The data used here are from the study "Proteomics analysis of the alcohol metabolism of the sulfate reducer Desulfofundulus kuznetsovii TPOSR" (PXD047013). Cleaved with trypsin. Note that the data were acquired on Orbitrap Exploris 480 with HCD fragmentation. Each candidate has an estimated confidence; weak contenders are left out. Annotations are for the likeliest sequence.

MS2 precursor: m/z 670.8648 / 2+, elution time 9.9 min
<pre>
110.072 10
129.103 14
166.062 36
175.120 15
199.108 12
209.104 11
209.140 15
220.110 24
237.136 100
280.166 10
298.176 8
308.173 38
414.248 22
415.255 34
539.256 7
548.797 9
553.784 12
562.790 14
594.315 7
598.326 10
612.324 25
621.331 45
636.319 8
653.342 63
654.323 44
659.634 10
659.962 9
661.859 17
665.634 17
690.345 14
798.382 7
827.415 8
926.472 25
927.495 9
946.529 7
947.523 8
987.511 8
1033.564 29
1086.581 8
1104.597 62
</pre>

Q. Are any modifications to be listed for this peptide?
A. None.

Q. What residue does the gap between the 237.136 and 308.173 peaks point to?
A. Peak-to-peak difference 71.037; matches alanine (A), residue mass 71.037.

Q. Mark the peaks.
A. 237.14 (b2), 1104.60 (y12), 621.33 (y13 2+), 308.17 (b3), 415.26 (y4), 1033.56 (y11), 926.47 (b10), 612.32 (b13 2+), 661.86 (precursor-H2O 2+), 209.14 (a2), 562.79 (b12 2+), 199.11 (internal-PT), 553.78 (b12-H2O 2+), 209.10 (internal-HA), 110.07 (Imm-H), 280.17 (internal-PTV-H2O), 298.18 (internal-PTV), 1086.58 (y12-H2O), 798.38 (b9), 946.53 (y10), 539.26 (b6)

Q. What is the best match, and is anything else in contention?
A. VHASSGTTGKPTVV (confident)

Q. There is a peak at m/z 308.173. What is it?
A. m/z 308.173 corresponds to b3, i.e. the first 3 residues (VHA), charge 1+.

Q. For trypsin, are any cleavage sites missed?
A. None.

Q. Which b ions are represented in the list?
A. b2, b3, b6, b9, b10, b12 and b13.

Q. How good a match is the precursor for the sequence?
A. Using the theoretical m/z of 670.8621, one obtains an error of +4.1 ppm.